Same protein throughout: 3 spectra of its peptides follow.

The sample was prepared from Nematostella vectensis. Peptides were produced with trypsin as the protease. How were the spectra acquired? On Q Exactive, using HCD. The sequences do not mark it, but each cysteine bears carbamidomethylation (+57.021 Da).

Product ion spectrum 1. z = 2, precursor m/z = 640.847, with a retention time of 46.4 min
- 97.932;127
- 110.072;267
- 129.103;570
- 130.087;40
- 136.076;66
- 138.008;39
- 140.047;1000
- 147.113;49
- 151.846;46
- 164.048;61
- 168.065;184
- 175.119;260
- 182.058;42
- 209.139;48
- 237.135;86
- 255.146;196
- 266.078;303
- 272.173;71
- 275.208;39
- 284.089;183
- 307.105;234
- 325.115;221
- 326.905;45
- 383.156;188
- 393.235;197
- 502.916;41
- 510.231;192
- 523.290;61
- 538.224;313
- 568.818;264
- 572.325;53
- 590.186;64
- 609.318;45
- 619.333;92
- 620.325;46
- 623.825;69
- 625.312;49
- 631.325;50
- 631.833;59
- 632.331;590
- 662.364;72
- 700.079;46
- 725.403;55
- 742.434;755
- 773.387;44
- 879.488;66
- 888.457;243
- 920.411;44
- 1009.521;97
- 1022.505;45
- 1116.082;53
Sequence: HVRPEVYQPR (99%)
Peak identities:
imm. H: 110.072
imm. Y: 136.076
y1: 175.119
a2: 209.139
b2: 237.135
y2-NH3: 255.146
y2: 272.173
b3: 393.235
y9^2: 572.325
b5: 619.333
prec-NH3^2: 632.331
y5: 662.364
y6-H2O: 773.387
y7: 888.457
b8: 1009.521

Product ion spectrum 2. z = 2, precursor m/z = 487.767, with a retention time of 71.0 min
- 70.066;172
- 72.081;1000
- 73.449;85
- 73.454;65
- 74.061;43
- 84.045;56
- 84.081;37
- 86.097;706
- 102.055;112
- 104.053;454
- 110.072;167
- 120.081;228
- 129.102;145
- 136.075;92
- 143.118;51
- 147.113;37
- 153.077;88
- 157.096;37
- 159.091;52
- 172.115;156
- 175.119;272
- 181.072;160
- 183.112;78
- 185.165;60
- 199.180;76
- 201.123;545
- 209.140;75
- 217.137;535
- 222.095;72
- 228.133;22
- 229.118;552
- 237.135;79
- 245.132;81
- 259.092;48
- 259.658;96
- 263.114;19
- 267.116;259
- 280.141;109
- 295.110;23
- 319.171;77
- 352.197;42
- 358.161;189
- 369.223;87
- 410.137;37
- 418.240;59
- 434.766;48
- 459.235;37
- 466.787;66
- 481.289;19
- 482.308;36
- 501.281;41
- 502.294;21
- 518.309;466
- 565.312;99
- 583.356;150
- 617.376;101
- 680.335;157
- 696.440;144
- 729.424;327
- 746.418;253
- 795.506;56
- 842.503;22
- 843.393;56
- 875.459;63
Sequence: VEEVPFVR (98%)
Peak identities:
imm. P: 70.066
imm. V: 72.081
imm. E-H2O: 84.045
imm. E: 102.055
imm. F: 120.081
y1: 175.119
a2: 201.123
b2: 229.118
internal-EE: 259.092
y4^2: 259.658
b3: 358.161
y4-NH3: 501.281
y4: 518.309
y5: 617.376
y6: 746.418
y7: 875.459

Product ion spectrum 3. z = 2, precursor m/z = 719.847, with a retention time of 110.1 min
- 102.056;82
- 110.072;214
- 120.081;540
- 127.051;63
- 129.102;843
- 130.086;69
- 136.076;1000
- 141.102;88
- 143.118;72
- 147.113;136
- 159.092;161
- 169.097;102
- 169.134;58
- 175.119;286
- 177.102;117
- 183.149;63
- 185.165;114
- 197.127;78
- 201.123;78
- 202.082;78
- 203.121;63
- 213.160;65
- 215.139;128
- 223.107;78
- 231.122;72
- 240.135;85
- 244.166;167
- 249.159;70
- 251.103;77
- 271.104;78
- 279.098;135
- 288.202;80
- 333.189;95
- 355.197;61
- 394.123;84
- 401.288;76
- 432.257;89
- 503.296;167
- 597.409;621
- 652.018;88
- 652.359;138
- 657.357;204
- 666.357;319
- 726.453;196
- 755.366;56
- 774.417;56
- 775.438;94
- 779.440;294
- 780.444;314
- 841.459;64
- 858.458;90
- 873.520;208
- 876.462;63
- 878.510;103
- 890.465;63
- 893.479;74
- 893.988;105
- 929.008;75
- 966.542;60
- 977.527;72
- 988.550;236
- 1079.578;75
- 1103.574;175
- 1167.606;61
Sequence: GDYDDFEPVLLR (99%)
Peak identities:
imm. E: 102.056
imm. F: 120.081
imm. Y: 136.076
y1: 175.119
y2: 288.202
internal-DYD: 394.123
y3: 401.288
y5: 597.409
y6: 726.453
y7: 873.520
y8: 988.550
y9: 1103.574
Another precursor seems to contribute: GALKEAGFTLSNSVLYAVSAR (3+), giving y3 333.189, y4 432.257, y5 503.296, y6 666.357, b8 774.417, y7 779.440, y8 878.510, y10 1079.578

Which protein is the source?
Gelsolin-like domain-containing protein (NEMVEDRAFT_v1g177729, A7RGU9).

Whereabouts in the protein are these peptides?
HVRPEVYQPR (158-167), VEEVPFVR (181-188), GDYDDFEPVLLR (265-276).

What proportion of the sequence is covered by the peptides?
30 of 395 residues, which is 8%.